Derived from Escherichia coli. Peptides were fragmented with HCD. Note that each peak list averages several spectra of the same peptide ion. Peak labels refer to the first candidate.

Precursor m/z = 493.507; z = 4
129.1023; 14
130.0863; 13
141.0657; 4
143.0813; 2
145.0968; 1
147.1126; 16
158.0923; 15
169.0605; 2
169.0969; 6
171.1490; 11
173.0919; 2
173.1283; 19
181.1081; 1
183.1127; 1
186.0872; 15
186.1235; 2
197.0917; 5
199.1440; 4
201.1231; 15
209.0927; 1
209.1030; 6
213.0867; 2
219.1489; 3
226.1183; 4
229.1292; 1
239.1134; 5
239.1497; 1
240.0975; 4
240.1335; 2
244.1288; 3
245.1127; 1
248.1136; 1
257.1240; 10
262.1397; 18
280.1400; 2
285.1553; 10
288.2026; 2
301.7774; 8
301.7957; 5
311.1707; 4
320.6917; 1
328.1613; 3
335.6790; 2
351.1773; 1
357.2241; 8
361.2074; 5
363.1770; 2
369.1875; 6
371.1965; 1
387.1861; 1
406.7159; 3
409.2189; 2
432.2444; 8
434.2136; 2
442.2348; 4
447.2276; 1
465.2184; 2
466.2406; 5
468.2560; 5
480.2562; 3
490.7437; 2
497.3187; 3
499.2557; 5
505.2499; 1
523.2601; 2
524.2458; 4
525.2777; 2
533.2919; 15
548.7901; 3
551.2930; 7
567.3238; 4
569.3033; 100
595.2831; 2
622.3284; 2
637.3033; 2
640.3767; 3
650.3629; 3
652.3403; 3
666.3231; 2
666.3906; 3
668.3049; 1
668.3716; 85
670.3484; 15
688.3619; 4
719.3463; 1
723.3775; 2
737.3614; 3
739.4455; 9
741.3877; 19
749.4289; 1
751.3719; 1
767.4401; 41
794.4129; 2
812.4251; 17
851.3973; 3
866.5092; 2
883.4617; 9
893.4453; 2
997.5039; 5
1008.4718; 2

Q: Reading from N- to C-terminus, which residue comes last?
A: K = lysine.

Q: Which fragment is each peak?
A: 147.1126 (y1 +K), 262.1397 (y2 +D), 361.2074 (y3 +V), 181.1081 (y3²⁺), 432.2444 (y4 +A), 533.2919 (y5 +T), 670.3484 (y6 +H), 335.6790 (y6²⁺), 741.3877 (y7 +A), 371.1965 (y7²⁺), 812.4251 (y8 +A), 406.7159 (y8²⁺), 883.4617 (y9 +A), 442.2348 (y9²⁺), 997.5039 (y10 +N), 499.2557 (y10²⁺), 548.7901 (y11²⁺ +V), 129.1023 (y1-H2O), 130.0863 (y1-NH3), 244.1288 (y2-H2O), 245.1127 (y2-NH3), 652.3403 (y6-H2O), 723.3775 (y7-H2O), 794.4129 (y8-H2O), 490.7437 (y10-NH3²⁺), 183.1127 (b2-H3PO4), 551.2930 (b5-H3PO4), 257.1240 (int(NAA)), 280.1400 (int(AAH)), 285.1553 (int(VNA)), 328.1613 (int(NAAA)), 351.1773 (int(AAAH)), 369.1875 (int(RPD)), 387.1861 (int(TAVD)), 409.2189 (int(HTAV))

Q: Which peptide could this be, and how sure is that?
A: S[Phospho]IRPDIIVNAAAHTAVDK
How sure: almost certain
Other possibilities: nothing close

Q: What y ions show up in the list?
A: y1, y2, y3, y4, y5, y6, y7, y8, y9, y10 and y11.

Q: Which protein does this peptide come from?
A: dTDP-4-dehydrorhamnose reductase (rfbD, P37760), residues 52 to 69.

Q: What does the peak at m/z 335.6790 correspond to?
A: m/z 335.6790 = y6²⁺; the last 6 residues (HTAVDK), charge 2+.